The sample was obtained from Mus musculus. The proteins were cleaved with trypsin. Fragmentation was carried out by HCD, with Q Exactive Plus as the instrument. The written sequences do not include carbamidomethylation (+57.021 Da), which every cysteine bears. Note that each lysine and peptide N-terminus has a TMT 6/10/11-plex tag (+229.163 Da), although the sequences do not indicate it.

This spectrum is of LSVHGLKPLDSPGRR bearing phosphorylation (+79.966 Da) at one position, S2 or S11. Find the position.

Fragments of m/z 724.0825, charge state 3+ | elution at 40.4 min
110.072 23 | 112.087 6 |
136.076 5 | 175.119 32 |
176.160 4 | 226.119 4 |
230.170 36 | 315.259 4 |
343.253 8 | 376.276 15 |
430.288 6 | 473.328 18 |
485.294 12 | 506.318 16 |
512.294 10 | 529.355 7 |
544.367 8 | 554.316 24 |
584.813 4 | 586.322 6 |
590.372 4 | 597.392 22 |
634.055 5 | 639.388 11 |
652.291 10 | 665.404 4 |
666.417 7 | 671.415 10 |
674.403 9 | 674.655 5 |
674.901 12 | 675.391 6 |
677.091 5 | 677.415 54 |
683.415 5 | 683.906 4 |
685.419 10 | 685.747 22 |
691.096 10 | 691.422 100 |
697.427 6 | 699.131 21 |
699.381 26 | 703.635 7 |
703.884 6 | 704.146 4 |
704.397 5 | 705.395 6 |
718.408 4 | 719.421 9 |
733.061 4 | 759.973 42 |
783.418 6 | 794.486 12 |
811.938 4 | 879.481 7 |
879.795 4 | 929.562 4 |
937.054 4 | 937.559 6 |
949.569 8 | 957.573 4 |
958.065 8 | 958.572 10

LSVHGLKPLDS[Phospho]PGRR, with S11 as the site. b7++ at 597.392, y5 at 652.291 and b10++ at 759.973 can be explained by S11 but not by S2.

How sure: very strong
Fragment matches: 175.119 = y1, 485.294 = y4, 652.291 = y5, 343.253 = b1, 430.288 = b2, 529.355 = b3, 666.417 = b4, 597.392 = b7++, 759.973 = b10++, 554.316 = y5-H3PO4, 879.481 = y8-H3PO4, 794.486 = b11-H3PO4++, 949.569 = b14-H3PO4++, 315.259 = a1, 691.422 = prec-H3PO4+++, 718.408 = prec-NH3+++, 110.072 = immonium H, 112.087 = immonium R-NH3, 230.170 = intact tag